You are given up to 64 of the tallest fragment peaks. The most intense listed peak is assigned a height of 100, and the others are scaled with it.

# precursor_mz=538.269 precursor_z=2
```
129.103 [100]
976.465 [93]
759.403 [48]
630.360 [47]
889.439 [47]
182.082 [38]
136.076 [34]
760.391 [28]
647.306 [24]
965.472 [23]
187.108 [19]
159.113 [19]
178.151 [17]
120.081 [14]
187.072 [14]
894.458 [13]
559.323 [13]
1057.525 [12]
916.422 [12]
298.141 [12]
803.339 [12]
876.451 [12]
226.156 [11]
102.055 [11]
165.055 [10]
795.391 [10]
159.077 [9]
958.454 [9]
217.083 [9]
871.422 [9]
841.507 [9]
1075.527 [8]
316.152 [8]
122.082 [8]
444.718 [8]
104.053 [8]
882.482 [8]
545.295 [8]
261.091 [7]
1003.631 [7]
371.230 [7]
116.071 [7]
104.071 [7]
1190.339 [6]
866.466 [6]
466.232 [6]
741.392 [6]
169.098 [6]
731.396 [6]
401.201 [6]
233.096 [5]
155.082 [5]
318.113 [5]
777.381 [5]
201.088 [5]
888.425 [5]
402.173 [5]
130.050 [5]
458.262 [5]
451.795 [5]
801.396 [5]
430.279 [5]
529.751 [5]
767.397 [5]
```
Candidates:
1. VSEIKSSYY, probability 0.99
PTMs: none
Elemental formula: C49H74N10O17
Matched intensity: 44%
Bonds covered: 6 of 8
Protein: 2-oxoadipate dehydrogenase complex component E1 (DHTKD1, Q96HY7)
Residues: 477-485
Peaks accounted for: 102.055: imm E | 136.076: imm Y | 159.113: a2 | 169.098: b2-H2O | 182.082: y1 | 187.108: b2 | 217.083: int(SE) | 298.141: b3-H2O | 316.152: b3 | 371.230: int(EIK) | 458.262: int(SEIK) | 466.232: int(KSSY) | 647.306: y5 | 731.396: b7 | 760.391: y6 | 866.466: a8 | 871.422: y7-H2O | 876.451: b8-H2O | 889.439: y7 | 894.458: b8 | 958.454: y8-H2O | 976.465: y8

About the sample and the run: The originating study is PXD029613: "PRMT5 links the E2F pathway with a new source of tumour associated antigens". The material is from Homo sapiens. The sample: strain: HCT116; material: colon cancer cells. Protease: none. The data come from Orbitrap Fusion Lumos.